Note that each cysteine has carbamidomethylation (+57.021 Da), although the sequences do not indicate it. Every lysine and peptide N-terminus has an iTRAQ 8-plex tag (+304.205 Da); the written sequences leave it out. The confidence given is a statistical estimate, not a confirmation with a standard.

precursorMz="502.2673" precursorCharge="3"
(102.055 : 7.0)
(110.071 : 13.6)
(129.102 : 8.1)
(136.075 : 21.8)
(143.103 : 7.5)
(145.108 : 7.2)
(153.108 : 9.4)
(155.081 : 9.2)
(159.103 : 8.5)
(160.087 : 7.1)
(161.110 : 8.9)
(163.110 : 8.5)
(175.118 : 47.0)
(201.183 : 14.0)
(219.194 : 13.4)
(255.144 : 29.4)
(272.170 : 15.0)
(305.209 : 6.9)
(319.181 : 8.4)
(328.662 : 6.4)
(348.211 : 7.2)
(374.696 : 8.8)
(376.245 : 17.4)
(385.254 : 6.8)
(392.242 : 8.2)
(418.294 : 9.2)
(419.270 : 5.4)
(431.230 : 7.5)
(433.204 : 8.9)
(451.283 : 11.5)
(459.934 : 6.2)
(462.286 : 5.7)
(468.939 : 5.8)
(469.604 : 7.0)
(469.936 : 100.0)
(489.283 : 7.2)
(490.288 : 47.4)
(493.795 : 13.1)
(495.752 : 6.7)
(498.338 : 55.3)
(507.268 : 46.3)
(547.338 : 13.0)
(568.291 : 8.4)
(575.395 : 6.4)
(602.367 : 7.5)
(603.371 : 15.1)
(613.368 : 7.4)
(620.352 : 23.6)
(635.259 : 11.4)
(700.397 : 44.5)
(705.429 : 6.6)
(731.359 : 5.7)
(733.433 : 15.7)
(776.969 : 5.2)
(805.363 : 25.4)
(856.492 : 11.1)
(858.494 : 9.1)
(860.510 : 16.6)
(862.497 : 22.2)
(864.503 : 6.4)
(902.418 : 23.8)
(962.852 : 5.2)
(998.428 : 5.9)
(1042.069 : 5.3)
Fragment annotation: {"immonium E": 102.055, "y1": 175.118, "whole tag": 305.209, "b1": 376.245, "y3": 433.204, "a2": 462.286, "b2": 490.288, "b3": 603.371, "y5": 635.259, "y7": 805.363, "y8": 902.418}
Peptide call: ANLPGLSDEER (99%)
Mods: only the fixed ones | Formula: C56[13C]7H105N18[15N]O23 | Monoisotopic mass: 1503.7836 Da | Error: -2.3 ppm | Share of listed intensity explained: 23% | Bonds covered: 7 of 10

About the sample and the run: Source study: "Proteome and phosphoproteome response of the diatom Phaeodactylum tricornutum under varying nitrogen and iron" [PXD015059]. Sample: Phaeodactylum tricornutum. Trypsin digestion, iTRAQ 8-plex labelling, fractionation, IMAC phosphopeptide enrichment for phospho runs, LC-MS/MS on LTQ Orbitrap Velos or Velos Pro. Sample conditions: material: cells; fraction: fraction 2. Acquisition instrument: LTQ Orbitrap Velos.